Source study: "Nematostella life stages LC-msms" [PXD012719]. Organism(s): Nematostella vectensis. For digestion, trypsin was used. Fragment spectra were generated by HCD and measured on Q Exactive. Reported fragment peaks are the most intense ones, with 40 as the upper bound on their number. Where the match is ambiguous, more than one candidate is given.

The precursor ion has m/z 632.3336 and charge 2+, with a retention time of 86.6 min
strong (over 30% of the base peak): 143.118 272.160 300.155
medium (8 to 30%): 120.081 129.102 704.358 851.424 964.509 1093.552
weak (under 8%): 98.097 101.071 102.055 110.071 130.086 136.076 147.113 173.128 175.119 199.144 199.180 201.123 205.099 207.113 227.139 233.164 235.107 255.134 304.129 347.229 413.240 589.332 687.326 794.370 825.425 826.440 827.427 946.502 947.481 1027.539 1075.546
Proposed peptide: (+57.02)-LELFDNQSIK
Match confidence: favoured
Peaks accounted for:
m/z 147.11: y1
m/z 347.23: y3
m/z 589.33: y5
m/z 704.36: y6
m/z 851.42: y7
m/z 964.51: y8
m/z 1093.55: y9
m/z 300.16: b2
m/z 413.24: b3
m/z 129.10: y1-H2O
m/z 130.09: y1-NH3
m/z 687.33: y6-NH3
m/z 946.50: y8-H2O
m/z 947.48: y8-NH3
m/z 1075.55: y9-H2O
m/z 143.12: a1
m/z 272.16: a2
m/z 173.13: int. SI-CO
m/z 201.12: int. SI
m/z 101.07: imm Q
m/z 102.06: imm E
m/z 120.08: imm F